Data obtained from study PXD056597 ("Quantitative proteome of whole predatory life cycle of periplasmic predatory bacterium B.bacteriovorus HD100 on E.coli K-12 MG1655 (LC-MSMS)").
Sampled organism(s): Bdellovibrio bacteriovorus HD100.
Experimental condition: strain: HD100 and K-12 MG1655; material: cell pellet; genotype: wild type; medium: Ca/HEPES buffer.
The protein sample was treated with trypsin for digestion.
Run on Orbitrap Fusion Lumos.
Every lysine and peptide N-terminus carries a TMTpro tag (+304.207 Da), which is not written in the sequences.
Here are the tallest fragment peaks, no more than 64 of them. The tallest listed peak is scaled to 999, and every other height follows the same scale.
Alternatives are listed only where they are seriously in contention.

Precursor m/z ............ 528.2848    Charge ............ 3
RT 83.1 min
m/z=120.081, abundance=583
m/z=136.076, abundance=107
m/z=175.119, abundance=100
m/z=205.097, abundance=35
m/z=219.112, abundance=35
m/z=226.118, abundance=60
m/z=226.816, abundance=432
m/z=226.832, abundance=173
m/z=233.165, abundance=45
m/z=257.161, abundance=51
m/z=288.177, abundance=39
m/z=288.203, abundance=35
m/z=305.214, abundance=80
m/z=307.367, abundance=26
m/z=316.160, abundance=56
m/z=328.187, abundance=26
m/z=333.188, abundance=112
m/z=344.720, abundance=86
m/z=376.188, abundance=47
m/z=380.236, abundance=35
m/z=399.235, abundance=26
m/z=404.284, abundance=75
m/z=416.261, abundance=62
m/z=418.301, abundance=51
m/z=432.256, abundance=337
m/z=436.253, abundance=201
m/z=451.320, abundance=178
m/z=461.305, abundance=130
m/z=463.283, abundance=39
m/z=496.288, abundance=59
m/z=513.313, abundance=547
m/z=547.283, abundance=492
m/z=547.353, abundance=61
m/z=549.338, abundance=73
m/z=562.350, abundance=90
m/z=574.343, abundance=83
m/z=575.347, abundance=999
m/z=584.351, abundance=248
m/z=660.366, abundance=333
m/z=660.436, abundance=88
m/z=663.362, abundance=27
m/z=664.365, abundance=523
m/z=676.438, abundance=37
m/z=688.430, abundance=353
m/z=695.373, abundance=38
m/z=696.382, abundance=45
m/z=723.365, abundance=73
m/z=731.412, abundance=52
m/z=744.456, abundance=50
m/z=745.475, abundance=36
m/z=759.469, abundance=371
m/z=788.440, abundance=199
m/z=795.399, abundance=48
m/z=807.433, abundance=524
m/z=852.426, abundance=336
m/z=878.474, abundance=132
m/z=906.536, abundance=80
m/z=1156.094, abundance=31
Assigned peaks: 175.119 y1; 288.203 y2; 416.261 y3; 513.313 y4; 257.161 y4^2+; 584.351 y5; 731.412 y6; 788.440 y7; 436.253 b1; 549.338 b2; 664.365 b3; 795.399 b4; 852.426 b5; 399.235 y3-NH3; 496.288 y4-NH3; 120.081 imm F; 305.214 cleaved tag
Best hit: MLDMGFAPQLR (prob. 0.99)
Error: -0.4 ppm
Matched intensity: 35%
Cleavages seen: 10 of 10
Precursor neutral mass: 1581.833 Da
Stretches of unproven order: none